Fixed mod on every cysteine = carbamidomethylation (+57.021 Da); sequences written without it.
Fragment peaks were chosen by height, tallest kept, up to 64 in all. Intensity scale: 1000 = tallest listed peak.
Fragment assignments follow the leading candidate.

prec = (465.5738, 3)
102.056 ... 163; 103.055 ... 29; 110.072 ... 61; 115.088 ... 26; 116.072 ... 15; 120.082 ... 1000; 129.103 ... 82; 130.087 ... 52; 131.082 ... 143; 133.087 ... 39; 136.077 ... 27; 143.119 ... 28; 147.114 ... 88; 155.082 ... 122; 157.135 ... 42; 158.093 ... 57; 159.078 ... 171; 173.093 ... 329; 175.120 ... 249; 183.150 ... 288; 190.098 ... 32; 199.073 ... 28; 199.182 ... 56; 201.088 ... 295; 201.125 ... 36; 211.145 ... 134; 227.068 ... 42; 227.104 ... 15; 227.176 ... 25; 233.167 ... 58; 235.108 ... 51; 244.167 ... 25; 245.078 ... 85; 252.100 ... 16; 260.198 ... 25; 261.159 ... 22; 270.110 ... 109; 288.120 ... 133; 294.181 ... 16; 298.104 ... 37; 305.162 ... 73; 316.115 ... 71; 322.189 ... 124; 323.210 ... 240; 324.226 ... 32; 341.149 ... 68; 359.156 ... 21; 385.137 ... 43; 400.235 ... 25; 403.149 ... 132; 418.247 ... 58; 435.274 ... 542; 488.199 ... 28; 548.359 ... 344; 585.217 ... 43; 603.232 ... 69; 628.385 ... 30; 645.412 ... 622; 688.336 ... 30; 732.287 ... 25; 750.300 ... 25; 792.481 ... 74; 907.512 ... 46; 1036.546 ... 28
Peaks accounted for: y1 = 175.120 | y2 = 322.189 | y3 = 435.274 | y4 = 548.359 | y5 = 645.412 | y5++ = 323.210 | y6 = 792.481 | y7 = 907.512 | y8 = 1036.546 | b2 = 201.088 | b3 = 288.120 | b4 = 359.156 | b5 = 488.199 | b6 = 603.232 | b7 = 750.300 | y1-NH3 = 158.093 | y2-NH3 = 305.162 | y3-NH3 = 418.247 | y5-NH3 = 628.385 | b3-H2O = 270.110 | b4-H2O = 341.149 | b6-H2O = 585.217 | b7-H2O = 732.287 | a2 = 173.093 | SA-CO internal = 131.082 | SA internal = 159.078 | PI-CO internal = 183.150 | IL-CO internal = 199.182 | PI internal = 211.145 | ED-H2O internal = 227.068 | IL internal = 227.176 | LF-CO internal = 233.167 | ED internal = 245.078 | LF internal = 261.159 | AED-H2O internal = 298.104 | AED internal = 316.115 | SAED internal = 403.149 | Imm-E = 102.056 | Imm-F = 120.082
Shortlist:
#1 AESAEDFPILFR (confident)
Modifications: none; Molecular formula: C64H95N15O20; Calculated mass: 1393.6878 Da; Error: +8.4 ppm; Share of listed intensity explained: 86%; Cleavages seen: 10 of 11; From protein: Acetyl-CoA carboxylase 2 (ACACB, O00763); Taxon: Homo sapiens

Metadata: Source species: Homo sapiens. The sample: method: Q Exactive, LC-MS/MS. The proteins were cleaved with trypsin. The data were collected using HCD fragmentation.